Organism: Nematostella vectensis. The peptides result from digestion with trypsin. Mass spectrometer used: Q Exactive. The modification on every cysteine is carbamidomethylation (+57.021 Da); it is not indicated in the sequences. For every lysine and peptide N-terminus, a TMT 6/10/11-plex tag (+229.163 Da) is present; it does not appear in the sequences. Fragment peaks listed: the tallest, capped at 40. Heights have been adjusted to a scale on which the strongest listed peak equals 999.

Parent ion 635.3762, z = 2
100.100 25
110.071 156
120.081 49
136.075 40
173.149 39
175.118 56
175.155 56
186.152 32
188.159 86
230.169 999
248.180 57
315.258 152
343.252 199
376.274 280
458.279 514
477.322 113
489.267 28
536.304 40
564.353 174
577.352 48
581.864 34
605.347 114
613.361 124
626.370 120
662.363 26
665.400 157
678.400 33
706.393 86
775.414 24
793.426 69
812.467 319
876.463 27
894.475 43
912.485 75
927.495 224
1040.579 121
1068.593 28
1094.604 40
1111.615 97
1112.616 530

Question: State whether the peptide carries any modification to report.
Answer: No modifications to list.

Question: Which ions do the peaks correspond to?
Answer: 120.081 = imm(F); 230.169 = whole tag; 315.258 = a1; 343.252 = b1; 376.274 = y1; 458.279 = b2; 477.322 = y2; 564.353 = y3; 577.352 = a3; 605.347 = b3; 626.370 = parent-H2O++; 665.400 = y4; 678.400 = a4; 706.393 = b4; 775.414 = b5-H2O; 793.426 = b5; 812.467 = y5; 876.463 = b6-H2O; 894.475 = b6; 927.495 = y6

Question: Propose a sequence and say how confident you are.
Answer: LDFTSTK (prob. 99%)

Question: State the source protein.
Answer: LamG-like jellyroll fold domain-containing protein (NEMVEDRAFT_v1g243708, A7S999), residues 42 to 48.